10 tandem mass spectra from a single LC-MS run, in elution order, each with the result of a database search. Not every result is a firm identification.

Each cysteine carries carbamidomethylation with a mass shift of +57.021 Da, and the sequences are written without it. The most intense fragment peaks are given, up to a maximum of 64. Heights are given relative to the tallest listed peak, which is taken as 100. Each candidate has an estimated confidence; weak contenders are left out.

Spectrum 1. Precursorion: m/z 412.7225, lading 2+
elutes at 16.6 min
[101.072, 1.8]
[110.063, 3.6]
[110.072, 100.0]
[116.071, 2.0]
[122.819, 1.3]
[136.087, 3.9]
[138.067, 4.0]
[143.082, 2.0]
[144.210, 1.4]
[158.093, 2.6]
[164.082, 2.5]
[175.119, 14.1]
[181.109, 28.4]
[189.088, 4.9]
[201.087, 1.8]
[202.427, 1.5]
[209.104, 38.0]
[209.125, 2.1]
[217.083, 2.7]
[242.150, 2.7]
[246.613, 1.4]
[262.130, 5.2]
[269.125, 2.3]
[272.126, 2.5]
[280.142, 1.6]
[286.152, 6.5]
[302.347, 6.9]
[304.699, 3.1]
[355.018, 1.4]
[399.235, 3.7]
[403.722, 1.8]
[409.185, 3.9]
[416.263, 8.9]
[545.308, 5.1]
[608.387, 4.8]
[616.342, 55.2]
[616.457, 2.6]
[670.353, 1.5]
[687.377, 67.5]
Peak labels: y1 +R at 175.12, y3 +LQ at 416.26, y4 +E at 545.31, y5 +A at 616.34, y6 +A at 687.38, b2 +HA at 209.10, b3 +A at 280.14, b4 +E at 409.19, y1-NH3 at 158.09, y2-NH3 at 286.15, y3-NH3 at 399.24, y6-NH3 at 670.35, b3-H2O at 262.13, a2 at 181.11, precursor-H2O^2+ at 403.72, int AA at 143.08, int AE at 201.09, int LQ at 242.15, int AAE at 272.13, immonium Q at 101.07, immonium H at 110.07
Plausible peptides:
- HAAELQR, almost certain, 99%
Monoisotopic mass: 823.4300 Da | Order not shown by the fragments: L5-Q6

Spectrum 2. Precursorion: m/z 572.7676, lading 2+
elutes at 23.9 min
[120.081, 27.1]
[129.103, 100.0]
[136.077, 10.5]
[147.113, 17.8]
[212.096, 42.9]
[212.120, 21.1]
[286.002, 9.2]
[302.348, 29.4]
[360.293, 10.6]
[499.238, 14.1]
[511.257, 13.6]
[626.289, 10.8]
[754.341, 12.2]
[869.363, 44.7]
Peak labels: y1 +K at 147.11, y4 +NSY at 511.26, y5 +D at 626.29, y6 +Q at 754.34, y7 +D at 869.36, y8^2+ +K at 499.24, y1-H2O at 129.10, immonium F at 120.08, immonium Y at 136.08
Plausible peptides:
- FKDQDNSYK, almost certain, 99%
Monoisotopic mass: 1143.5197 Da | Order not shown by the fragments: N6-Y8

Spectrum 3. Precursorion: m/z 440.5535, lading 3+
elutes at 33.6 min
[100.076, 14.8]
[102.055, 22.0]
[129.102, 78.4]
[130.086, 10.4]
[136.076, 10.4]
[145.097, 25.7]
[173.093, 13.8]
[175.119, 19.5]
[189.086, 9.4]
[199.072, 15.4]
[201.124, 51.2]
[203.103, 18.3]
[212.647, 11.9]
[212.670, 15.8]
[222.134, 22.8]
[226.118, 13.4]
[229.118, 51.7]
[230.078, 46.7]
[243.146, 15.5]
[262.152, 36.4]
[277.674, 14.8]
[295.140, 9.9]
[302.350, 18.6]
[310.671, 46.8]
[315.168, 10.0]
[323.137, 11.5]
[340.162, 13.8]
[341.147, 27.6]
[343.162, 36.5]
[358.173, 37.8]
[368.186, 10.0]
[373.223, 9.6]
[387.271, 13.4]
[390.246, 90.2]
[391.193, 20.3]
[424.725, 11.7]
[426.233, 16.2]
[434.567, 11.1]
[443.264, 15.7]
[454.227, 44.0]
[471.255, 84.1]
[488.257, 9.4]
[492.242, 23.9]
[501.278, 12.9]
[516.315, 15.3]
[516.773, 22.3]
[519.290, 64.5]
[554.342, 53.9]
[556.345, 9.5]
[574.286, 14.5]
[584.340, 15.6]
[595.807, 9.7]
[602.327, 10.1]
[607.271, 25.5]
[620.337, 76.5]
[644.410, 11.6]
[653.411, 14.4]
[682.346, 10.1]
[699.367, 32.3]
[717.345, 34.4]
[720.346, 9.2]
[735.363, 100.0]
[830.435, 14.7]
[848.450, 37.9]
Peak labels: y1 +R at 175.12, y3 +VL at 387.27, y4 +E at 516.32, y5 +K at 644.41, y8^2+ +SDE at 488.26, y9^2+ +G at 516.77, y10^2+ +D at 574.29, b2 +AT at 173.09, a2 at 145.10, immonium E at 102.06
Plausible peptides:
- ATDGSDEKEVLR, highly likely, 90%
Monoisotopic mass: 1318.6365 Da | Order not shown by the fragments: A1-T2, S5-E7, V10-L11
Probable second peptide in the scan: KNDILDTESRK/3 at m/z 440.24, with b2 at 243.15, b3 at 358.17, y3 at 390.25, b4 at 471.26, y4 at 519.29, b5 at 584.34, y5 at 620.34, b6 at 699.37, y6 at 735.36, y7 at 848.45

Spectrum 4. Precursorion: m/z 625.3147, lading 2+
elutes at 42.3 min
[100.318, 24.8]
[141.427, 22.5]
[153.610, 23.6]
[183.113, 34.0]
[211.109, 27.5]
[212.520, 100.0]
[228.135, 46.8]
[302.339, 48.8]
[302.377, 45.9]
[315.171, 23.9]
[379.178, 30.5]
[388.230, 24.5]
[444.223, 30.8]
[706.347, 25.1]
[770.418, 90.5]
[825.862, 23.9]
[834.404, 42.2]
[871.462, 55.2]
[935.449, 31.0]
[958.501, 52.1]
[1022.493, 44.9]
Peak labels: y3 +GM(ox)R at 379.18, y8 at 834.40, y9 +T at 935.45, y10 +S at 1022.49, b2 +LN at 228.14, b3 +S at 315.17, b9 at 871.46, y4-CH4SO at 444.22, y8-CH4SO at 770.42, y10-CH4SO at 958.50, b2-NH3 at 211.11
Plausible peptides:
- LNSTGGVIEGM(ox)R, highly likely, 90%
Monoisotopic mass: 1248.6132 Da | Order not shown by the fragments: L1-N2, G5-E9, G10-R12

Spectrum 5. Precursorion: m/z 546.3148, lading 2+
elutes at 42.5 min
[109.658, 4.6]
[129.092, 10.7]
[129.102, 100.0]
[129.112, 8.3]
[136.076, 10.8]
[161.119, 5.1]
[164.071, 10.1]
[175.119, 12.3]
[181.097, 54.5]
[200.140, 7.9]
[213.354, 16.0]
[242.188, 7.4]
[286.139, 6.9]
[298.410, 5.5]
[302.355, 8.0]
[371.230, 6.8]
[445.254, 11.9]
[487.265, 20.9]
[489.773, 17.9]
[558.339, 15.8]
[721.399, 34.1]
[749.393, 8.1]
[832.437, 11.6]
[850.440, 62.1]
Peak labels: y1 +R at 175.12, y4 +VNG at 445.25, y5 +I at 558.34, y6 +Y at 721.40, y7 +E at 850.44, y8^2+ +K at 489.77, b2 +IK at 242.19, b3 +E at 371.23, y7-H2O at 832.44, immonium R at 129.11, immonium Y at 136.08
Plausible peptides:
- IKEYIVNGR, almost certain, 99%
Monoisotopic mass: 1090.6135 Da | Order not shown by the fragments: V6-G8

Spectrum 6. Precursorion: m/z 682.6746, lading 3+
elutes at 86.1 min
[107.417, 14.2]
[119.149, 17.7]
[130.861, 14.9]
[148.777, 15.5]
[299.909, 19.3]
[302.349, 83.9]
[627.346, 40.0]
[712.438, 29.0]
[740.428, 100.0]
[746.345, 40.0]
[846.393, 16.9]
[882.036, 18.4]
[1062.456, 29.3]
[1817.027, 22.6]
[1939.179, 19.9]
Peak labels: y6 at 746.35, y9 +GCV at 1062.46, b5 at 627.35, b6 +L at 740.43, a6 at 712.44
Plausible peptides:
- RIEEVLPFGCVDDVNRQ, highly likely, 90%
Monoisotopic mass: 2045.0000 Da | Order not shown by the fragments: R1-V5, P7-F8, G9-V11, D12-Q17

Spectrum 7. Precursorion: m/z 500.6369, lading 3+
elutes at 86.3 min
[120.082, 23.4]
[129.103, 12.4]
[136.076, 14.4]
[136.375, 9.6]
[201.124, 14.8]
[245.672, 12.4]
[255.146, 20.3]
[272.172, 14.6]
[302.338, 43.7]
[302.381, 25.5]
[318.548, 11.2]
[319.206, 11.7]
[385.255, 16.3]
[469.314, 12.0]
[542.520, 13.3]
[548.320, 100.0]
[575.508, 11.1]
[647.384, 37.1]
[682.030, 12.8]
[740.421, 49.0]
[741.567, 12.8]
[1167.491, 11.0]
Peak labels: y2 +PR at 272.17, y3 +L at 385.26, y4 +Y at 548.32, y5 +V at 647.38, b5 at 469.31, b8 +GVD at 740.42, y2-NH3 at 255.15, immonium Y at 136.08
Plausible peptides:
- KIAGVGVDIVYLPR, highly likely, 90%
Monoisotopic mass: 1498.8871 Da | Order not shown by the fragments: K1-V5, G6-D8, P13-R14

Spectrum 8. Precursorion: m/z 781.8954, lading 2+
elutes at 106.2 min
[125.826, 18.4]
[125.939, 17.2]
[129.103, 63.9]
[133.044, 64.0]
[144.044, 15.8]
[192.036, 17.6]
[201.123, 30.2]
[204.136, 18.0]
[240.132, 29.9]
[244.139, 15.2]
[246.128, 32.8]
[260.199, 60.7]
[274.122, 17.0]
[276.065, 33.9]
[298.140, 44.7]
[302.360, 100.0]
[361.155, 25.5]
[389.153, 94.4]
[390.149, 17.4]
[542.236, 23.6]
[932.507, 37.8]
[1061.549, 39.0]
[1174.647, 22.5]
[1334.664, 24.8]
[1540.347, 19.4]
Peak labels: y2 +KL at 260.20, y8 at 932.51, y9 +E at 1061.55, y10 +L at 1174.65, y11 +C at 1334.66, b3 +IDC at 389.15, a2 at 201.12, a3 at 361.16, immonium C(cam) at 133.04
Plausible peptides:
- IDCLEGMLELEKL, highly likely, 90%
Monoisotopic mass: 1561.7732 Da | Order not shown by the fragments: I1-D2, G6-E11, K12-L13

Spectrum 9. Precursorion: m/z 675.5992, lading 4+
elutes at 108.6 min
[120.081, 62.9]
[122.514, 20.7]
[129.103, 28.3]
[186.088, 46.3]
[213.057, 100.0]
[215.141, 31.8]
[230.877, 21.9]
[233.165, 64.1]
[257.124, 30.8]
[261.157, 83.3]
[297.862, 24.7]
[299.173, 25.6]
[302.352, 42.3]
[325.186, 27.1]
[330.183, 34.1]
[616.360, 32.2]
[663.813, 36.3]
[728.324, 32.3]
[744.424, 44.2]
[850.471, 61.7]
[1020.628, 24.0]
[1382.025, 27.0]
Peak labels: y5 at 616.36, y7 +PH at 850.47, y12^2+ at 728.32, b2 +IF at 261.16, b7-H2O at 744.42, a2 at 233.17, int ANA at 257.12, immonium F at 120.08
Plausible peptides:
- IFSLTSILANAIENDSCPHELINK, about even, 60%

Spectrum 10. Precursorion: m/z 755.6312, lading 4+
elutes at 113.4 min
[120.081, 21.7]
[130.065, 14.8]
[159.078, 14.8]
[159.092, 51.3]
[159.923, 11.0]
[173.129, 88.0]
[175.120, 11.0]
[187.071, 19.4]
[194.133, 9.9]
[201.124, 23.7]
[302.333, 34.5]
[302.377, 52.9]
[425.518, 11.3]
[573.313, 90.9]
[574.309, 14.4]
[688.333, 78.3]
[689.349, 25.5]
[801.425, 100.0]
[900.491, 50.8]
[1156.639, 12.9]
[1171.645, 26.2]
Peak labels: y1 +R at 175.12, y5 at 573.31, y6 +D at 688.33, y7 +L at 801.43, y8 +V at 900.49, y11 +GTL at 1171.65, b2 +SI at 201.12, a2 at 173.13, int TG at 159.08, int GE at 187.07, immonium F at 120.08, immonium W at 159.09
Plausible peptides:
- SIETGEGIDWATGEALAFGTLVLDGQNVR, highly likely, 90%
Monoisotopic mass: 3018.4934 Da | Order not shown by the fragments: S1-I2, E3-F18, G19-L21, G25-V28

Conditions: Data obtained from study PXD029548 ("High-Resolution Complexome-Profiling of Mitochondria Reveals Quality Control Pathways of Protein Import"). Sample source (organism): Saccharomyces cerevisiae. Recorded for this sample: material: isolated mitochondria; extract: digitonin-solubilised protein complexes, blue native gel slice; fraction: gel slice 113. The protease here was trypsin. Data acquired on Orbitrap Exploris 480.